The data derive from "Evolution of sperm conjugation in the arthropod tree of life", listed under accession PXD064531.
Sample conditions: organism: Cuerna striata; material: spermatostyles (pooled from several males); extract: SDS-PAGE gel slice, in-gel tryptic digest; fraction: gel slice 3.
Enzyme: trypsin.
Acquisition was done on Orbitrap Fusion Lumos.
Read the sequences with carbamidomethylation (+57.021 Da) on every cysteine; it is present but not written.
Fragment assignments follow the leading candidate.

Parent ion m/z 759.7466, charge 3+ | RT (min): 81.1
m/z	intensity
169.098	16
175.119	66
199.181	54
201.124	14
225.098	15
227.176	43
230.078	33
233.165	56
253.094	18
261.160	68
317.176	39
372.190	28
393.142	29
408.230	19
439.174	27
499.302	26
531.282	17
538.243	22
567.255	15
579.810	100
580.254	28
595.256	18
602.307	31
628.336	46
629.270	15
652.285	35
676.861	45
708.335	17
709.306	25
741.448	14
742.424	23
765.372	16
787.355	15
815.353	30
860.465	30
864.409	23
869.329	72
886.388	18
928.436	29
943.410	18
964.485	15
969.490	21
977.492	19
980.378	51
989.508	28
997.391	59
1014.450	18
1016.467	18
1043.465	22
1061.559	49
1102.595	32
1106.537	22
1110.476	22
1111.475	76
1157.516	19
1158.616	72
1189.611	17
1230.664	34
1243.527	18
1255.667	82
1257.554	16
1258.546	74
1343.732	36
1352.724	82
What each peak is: 175.119 (y1), 499.302 (y4), 860.465 (y7), 989.508 (y8), 1102.595 (y9), 1230.664 (y10), 1343.732 (y11), 969.490 (y17++), 227.176 (b2), 1158.616 (b11-NH3), 579.810 (b11-NH3++), 199.181 (a2)
Assignment: IILPEGSSHIQLETPYPVQR [90%]
Formula: C103H165N27O31; Calculated mass: 2276.2165 Da; Mass error: +0.7 ppm; Bonds covered: 9 of 19; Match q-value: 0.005; Measured neutral mass: 2276.218 Da; Order taken from the database: P4-H9, T14-Y16, P17-Q19